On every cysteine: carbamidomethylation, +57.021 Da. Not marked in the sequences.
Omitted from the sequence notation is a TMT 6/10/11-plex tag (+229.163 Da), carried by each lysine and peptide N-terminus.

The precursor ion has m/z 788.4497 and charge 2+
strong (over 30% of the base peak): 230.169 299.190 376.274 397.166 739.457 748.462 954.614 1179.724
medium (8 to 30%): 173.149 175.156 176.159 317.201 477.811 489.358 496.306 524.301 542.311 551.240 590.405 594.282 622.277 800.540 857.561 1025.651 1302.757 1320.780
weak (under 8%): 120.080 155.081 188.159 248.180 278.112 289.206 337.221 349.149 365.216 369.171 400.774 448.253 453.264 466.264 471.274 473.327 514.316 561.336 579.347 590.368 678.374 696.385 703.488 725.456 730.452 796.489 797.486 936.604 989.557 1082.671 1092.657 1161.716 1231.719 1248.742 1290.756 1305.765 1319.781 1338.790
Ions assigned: {"y1": 376.27, "y2": 489.36, "y3": 590.41, "y4": 703.49, "y5": 800.54, "y5^2+": 400.77, "y6": 857.56, "y7": 954.61, "y7^2+": 477.81, "y8": 1025.65, "y9": 1082.67, "y10": 1179.72, "y10^2+": 590.37, "b1": 397.17, "b3": 551.24, "b4": 622.28, "y7-H2O": 936.60, "y10-H2O": 1161.72, "b3-H3PO4": 453.26, "b4-H3PO4": 524.30, "b6-H3PO4": 678.37, "b9-H3PO4": 989.56, "a1": 369.17, "a4": 594.28, "prec-H3PO4^2+": 739.46, "int PG": 155.08, "int PGPL": 365.22, "int PGPLT": 466.26, "int PGPLTL": 579.35, "whole tag": 230.17}
Putative peptide: S[Phospho]PGAPGPLTLK (almost certain, 99%)
PTMs: phosphorylation on S1
Share of listed intensity explained: 64%
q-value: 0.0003
From protein: Zyxin (ZYX, Q15942)
Location: 344-354
Organism: Homo sapiens
Order taken from the database: none

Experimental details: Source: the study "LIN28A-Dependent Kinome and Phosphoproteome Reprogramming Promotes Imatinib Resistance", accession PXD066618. Sample from Homo sapiens. Sample details: material: cells; medium: IMDM with GlutaMAX and 10% fetal bovine serum; extract: pSer/pThr phosphopeptides (Ti4+-IMAC). Digestion of the proteins employed trypsin. Instrument and fragmentation method: Q Exactive Plus, HCD.